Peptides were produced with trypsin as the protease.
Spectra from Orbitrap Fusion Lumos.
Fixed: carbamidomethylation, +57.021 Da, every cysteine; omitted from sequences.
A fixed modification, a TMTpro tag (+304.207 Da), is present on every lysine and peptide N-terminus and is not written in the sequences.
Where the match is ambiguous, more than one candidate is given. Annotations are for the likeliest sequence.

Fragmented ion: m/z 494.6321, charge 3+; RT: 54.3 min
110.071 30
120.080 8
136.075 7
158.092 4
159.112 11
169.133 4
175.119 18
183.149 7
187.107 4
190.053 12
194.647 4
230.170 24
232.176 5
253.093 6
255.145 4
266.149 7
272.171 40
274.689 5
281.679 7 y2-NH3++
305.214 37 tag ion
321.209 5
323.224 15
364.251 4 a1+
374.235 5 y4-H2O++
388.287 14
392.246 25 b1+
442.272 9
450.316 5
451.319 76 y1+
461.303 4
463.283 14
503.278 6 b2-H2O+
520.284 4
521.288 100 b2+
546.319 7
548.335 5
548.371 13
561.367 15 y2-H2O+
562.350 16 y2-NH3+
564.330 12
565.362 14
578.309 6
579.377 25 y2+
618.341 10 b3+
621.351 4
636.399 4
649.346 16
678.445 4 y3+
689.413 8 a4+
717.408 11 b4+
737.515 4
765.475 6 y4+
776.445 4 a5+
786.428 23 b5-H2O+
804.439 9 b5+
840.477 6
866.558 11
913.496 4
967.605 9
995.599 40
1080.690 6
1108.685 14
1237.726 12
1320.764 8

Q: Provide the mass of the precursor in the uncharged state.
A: Taking the proton mass 1.00728 off the m/z and then multiplying by 3 gives 1480.874 Da.

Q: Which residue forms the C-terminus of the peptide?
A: It is lysine (K).

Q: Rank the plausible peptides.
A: SEPVSVQK [secure]

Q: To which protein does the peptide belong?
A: PDZ and LIM domain protein 5 (Pdlim5, Q8CI51), residues 90 to 97.

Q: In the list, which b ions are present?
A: b1, b2, b3, b4 and b5.

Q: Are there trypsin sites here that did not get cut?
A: Missed sites: 0.

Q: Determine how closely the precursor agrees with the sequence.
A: theoretical_mz=494.6322; error=-0.1 ppm.